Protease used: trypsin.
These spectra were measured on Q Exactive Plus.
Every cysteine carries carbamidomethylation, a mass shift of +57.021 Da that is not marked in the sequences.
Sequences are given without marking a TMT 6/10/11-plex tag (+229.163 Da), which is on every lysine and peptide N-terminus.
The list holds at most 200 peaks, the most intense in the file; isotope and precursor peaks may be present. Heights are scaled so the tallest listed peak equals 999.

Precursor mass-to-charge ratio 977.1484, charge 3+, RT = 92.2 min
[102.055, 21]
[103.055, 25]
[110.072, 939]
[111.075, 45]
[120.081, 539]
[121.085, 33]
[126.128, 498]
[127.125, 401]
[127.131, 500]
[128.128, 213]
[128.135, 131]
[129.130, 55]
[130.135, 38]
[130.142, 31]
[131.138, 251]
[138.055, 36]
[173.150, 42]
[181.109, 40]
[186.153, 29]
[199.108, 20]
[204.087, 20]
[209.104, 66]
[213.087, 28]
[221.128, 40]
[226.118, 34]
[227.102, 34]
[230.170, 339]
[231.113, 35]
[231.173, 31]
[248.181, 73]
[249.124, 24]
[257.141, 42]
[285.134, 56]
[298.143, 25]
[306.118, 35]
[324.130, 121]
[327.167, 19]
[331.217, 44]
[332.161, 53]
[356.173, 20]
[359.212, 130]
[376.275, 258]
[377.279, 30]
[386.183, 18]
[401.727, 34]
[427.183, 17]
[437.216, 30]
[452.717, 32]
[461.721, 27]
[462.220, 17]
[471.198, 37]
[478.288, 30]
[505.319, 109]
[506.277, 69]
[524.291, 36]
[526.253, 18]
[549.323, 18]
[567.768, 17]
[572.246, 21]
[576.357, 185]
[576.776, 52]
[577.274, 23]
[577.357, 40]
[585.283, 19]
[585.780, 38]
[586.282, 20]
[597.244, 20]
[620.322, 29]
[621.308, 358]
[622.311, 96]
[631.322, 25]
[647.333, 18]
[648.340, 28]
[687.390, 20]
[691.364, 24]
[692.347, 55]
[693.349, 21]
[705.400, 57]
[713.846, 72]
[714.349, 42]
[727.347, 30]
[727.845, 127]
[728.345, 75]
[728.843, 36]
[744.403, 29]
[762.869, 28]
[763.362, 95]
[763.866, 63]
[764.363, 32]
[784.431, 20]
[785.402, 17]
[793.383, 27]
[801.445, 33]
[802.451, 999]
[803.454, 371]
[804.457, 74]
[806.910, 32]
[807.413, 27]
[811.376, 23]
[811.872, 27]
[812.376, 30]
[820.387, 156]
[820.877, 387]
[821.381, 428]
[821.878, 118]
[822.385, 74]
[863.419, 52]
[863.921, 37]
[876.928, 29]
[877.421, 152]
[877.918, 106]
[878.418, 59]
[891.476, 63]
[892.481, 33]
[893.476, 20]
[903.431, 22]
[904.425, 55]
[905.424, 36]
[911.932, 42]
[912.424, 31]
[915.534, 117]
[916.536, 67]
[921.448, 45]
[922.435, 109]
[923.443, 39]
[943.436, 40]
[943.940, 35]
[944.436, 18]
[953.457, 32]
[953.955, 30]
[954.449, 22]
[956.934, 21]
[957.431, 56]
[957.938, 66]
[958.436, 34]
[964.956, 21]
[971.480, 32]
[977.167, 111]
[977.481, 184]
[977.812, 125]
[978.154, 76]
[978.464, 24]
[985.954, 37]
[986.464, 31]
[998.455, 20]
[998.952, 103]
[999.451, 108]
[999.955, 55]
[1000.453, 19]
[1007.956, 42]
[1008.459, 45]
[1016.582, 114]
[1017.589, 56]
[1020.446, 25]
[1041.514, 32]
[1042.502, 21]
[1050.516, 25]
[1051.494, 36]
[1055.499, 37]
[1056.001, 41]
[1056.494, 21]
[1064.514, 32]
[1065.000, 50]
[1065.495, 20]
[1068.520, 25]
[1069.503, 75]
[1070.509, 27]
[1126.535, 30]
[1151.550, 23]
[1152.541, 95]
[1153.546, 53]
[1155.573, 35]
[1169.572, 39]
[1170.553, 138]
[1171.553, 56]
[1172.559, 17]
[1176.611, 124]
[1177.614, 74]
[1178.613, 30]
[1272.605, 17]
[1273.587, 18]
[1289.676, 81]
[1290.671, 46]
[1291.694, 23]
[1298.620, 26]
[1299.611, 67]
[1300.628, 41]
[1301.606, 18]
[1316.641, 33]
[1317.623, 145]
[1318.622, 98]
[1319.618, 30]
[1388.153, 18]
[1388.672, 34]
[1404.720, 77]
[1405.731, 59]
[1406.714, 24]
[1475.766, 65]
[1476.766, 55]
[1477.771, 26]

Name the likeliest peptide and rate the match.
EFN[+0.9840]AETFTFHADLCTLPEAEK
Confidence in the match: 0.99

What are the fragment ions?
ion	m/z
y1	376.275
y2	505.319
y3	576.357
y4	705.400
y5	802.451
y5++	401.727
y6	915.534
y7	1016.582
y8	1176.611
y10	1404.720
y11	1475.766
y12++	806.910
b1	359.212
b2	506.277
b3	621.308
b4	692.347
b5	821.381
b6	922.435
b7	1069.503
b8	1170.553
b9	1317.623
b10++	727.845
b11++	763.362
b12++	820.877
b13++	877.421
b14++	957.431
b15++	1007.956
b16++	1064.514
y4-H2O	687.390
y5-H2O	784.431
b6-H2O	904.425
b7-H2O	1051.494
b8-H2O	1152.541
b9-H2O	1299.611
b12-H2O++	811.872
b15-H2O++	998.952
b16-H2O++	1055.499
a1	331.217
a2	478.288
a7	1041.514
prec-NH3+++	971.480
internal-HA-CO	181.109
internal-PE-CO	199.108
internal-HA	209.104
internal-TF-CO	221.128
internal-PE	227.102
internal-TF-H2O	231.113
internal-TF	249.124
internal-FH-CO	257.141
internal-FH	285.134
internal-HAD	324.130
internal-FHA	356.173
internal-TFH	386.183
internal-PEAE	427.183
internal-HADL	437.216
internal-FHAD	471.198
imm E	102.055
imm H	110.072
imm F	120.081
cleaved tag	230.170
reporter	126.128
reporter	127.125
reporter	127.131
reporter	128.128
reporter	128.135
reporter	129.130
reporter	130.135
reporter	130.142
reporter	131.138
imm H M+1	111.075
imm F M+1	121.085
cleaved tag M+1	231.173
y1 M+1	377.279
y3 M+1	577.357
b3 M+1	622.311
b4 M+1	693.349
b10++ M+1	728.345
b10++ M+2	728.843
b11++ M+1	763.866
b11++ M+2	764.363
y5 M+1	803.454
y5 M+2	804.457
y12++ M+1	807.413
b12-H2O++ M+1	812.376
b5 M+1	822.385
b13++ M+1	877.918
b13++ M+2	878.418
b6-H2O M+1	905.424
y6 M+1	916.536
b6 M+1	923.443
b14++ M+1	957.938
b14++ M+2	958.436
b15-H2O++ M+1	999.451
b15-H2O++ M+2	999.955
b15-H2O++ M+3	1000.453
b15++ M+1	1008.459
y7 M+1	1017.589
b16-H2O++ M+1	1056.001
b7 M+1	1070.509
b8-H2O M+1	1153.546
b8 M+1	1171.553
b8 M+2	1172.559
y8 M+1	1177.614
y8 M+2	1178.613
b9 M+1	1318.622
b9 M+2	1319.618
y10 M+1	1405.731
y11 M+1	1476.766
y11 M+2	1477.771

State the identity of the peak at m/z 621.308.
That peak, m/z 621.308, is b3: the first 3 residues (EFN), charge 1+.

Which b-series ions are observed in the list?
b1, b2, b3, b4, b5, b6, b7, b8, b9, b10, b11, b12, b13, b14, b15 and b16.